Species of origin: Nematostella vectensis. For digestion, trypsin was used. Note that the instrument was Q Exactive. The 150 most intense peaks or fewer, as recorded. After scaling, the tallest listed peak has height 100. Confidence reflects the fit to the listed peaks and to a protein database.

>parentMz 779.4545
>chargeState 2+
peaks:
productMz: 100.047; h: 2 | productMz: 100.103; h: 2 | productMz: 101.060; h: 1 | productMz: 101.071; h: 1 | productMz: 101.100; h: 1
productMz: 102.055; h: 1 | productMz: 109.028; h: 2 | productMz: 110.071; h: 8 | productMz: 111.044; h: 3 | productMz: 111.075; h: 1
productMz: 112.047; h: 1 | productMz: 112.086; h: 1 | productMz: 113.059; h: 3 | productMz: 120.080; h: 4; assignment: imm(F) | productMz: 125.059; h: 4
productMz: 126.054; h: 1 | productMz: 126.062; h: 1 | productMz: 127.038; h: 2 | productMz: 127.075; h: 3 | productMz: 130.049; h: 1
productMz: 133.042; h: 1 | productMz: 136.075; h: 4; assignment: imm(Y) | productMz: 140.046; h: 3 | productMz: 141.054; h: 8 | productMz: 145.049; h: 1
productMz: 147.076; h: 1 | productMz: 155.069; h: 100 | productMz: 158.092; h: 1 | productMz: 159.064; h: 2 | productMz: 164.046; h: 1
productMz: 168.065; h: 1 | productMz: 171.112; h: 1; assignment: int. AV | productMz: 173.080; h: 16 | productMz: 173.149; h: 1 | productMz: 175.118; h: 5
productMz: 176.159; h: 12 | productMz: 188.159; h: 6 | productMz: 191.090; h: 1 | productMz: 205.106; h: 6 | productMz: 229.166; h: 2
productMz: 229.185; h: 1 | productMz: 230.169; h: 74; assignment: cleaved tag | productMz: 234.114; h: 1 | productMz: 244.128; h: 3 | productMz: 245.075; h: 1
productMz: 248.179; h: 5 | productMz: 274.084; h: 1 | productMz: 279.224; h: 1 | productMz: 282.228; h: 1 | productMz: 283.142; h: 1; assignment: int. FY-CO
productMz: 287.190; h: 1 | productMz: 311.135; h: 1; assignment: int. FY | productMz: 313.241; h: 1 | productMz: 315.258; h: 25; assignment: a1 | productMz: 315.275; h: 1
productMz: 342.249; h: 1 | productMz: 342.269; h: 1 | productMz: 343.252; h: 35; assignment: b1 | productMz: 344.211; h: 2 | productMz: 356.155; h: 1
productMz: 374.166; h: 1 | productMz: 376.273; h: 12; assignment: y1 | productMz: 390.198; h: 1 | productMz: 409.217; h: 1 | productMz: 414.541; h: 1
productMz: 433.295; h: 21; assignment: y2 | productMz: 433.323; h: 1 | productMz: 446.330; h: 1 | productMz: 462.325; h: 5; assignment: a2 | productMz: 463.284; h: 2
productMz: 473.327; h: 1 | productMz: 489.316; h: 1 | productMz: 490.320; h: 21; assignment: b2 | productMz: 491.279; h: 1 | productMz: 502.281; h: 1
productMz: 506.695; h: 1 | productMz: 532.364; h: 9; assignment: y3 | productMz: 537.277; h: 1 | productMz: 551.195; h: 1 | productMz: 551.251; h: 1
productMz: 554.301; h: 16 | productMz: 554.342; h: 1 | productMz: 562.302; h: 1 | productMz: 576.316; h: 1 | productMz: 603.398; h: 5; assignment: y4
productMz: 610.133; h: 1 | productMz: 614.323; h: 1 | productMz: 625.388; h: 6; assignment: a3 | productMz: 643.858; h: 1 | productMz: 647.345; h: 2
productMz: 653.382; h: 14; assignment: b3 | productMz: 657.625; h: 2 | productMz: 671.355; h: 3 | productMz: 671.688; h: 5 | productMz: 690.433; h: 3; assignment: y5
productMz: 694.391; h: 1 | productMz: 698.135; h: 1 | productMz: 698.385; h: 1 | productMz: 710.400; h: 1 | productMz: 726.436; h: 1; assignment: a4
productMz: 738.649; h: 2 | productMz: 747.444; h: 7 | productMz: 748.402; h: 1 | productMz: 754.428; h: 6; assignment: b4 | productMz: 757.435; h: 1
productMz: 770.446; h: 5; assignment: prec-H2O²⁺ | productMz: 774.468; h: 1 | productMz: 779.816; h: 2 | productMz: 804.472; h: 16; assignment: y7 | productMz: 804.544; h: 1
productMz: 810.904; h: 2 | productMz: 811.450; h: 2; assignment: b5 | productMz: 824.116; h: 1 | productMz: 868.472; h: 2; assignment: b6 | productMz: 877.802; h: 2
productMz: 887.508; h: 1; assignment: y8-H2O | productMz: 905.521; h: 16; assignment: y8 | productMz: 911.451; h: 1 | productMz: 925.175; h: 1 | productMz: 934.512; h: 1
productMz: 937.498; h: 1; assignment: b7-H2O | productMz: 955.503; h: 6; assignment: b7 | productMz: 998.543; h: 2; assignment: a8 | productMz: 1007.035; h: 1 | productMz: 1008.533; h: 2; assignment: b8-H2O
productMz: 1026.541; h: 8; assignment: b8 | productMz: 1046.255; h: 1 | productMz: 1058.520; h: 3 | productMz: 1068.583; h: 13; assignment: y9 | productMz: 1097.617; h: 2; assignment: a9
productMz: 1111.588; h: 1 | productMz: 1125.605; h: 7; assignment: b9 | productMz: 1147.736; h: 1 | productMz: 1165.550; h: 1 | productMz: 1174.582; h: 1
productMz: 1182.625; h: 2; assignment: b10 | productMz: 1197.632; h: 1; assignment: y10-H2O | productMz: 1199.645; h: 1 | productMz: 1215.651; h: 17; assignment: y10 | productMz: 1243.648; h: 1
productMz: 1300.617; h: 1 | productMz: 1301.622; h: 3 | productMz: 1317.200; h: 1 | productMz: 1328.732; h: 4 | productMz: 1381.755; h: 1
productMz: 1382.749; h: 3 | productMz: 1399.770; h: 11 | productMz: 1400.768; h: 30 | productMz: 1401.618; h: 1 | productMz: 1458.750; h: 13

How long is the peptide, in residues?
11 residues long.

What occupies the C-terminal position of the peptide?
Lysine [K].

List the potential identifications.
[TMT6plex]-IFYTGGSAVGK[TMT6plex] 0.99

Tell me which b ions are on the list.
b1, b2, b3, b4, b5, b6, b7, b8, b9 and b10.